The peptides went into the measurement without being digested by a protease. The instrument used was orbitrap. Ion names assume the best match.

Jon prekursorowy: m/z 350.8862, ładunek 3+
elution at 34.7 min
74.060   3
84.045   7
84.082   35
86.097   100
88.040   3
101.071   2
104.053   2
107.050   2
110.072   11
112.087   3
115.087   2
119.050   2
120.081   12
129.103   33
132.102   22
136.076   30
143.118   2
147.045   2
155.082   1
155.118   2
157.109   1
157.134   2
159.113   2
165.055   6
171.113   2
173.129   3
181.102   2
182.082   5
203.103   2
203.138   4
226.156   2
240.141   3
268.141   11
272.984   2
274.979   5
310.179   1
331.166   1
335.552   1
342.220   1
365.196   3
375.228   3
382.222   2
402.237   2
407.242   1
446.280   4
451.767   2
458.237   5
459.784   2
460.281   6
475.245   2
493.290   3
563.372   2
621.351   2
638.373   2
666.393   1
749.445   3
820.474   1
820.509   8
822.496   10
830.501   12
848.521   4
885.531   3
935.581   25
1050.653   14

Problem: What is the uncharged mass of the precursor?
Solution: 1049.637 Da, obtained as 3 × (m/z − 1.00728).

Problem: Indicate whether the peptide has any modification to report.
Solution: Yes, record cyclisation to pyroglutamate on the N-terminus.

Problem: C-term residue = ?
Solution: It is leucine or isoleucine (L/I).

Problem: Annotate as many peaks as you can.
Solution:
* 132.102 = y1 +L
* 203.138 = y2 +A
* 268.141 = b2 +(pyro)-QR
* 365.196 = b3 +P
* 493.290 = b4 +K
* 621.351 = b5 +Q
* 749.445 = b6 +K
* 375.228 = b6++
* 848.521 = b7 +V
* 460.281 = b8++ +A
* 830.501 = b7-H2O
* 451.767 = b8-NH3++
* 84.045 = a1
* 1050.653 = p
* 84.082 = immonium K-NH3
* 86.097 = immonium L/I
* 101.071 = immonium Q
* 112.087 = immonium R-NH3

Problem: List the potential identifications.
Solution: (pyro)-QRPKQKVAL - 99%